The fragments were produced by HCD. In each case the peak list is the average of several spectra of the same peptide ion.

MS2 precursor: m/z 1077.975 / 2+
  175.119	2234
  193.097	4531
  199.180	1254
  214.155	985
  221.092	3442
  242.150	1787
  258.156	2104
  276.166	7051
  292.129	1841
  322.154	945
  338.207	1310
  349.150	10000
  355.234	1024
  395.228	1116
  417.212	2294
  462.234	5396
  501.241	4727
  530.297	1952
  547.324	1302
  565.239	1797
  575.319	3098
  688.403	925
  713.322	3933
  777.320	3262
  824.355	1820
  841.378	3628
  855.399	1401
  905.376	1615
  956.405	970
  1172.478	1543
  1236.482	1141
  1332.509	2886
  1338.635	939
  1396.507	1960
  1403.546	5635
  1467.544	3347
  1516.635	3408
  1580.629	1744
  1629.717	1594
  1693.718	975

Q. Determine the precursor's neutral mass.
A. That works out to 2153.935 Da: (m/z − 1.00728) × 2.

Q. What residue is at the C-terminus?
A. Arginine, written R.

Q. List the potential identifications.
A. GYQLLIAC[+57.0215]SEDQPDNEM[+15.9949]R - very high, 99%

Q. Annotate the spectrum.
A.
- 349.150: b3+
- 1403.546: y12-CH4SO+
- 462.234: b4+
- 501.241: y4-CH4SO+
- 193.097: a2+
- 713.322: y6-CH4SO+
- 841.378: y7-CH4SO+
- 221.092: b2+
- 1516.635: y13-CH4SO+
- 1467.544: y12+
- 777.320: y6+
- 575.319: b5+
- 1332.509: y11-CH4SO+
- 175.119: y1+
- 258.156: y2-CH4SO+
- 1396.507: y11+
- 292.129: internal-YQ
- 565.239: y4+
- 242.150: internal-QL
- 1580.629: y13+
- 905.376: y7+
- 1629.717: y14-CH4SO+
- 1172.478: y10-CH4SO+
- 547.324: a5+
- 1236.482: y10+
- 355.234: internal-QLL
- 214.155: internal-QL-CO
- 1693.718: y14+
- 956.405: y8-CH4SO+
- 322.154: y2+
- 688.403: b6+

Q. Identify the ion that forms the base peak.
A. m/z 349.150 = b3+; the first 3 residues (GYQ), charge 1+.

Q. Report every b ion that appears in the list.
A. b2, b3, b4, b5 and b6.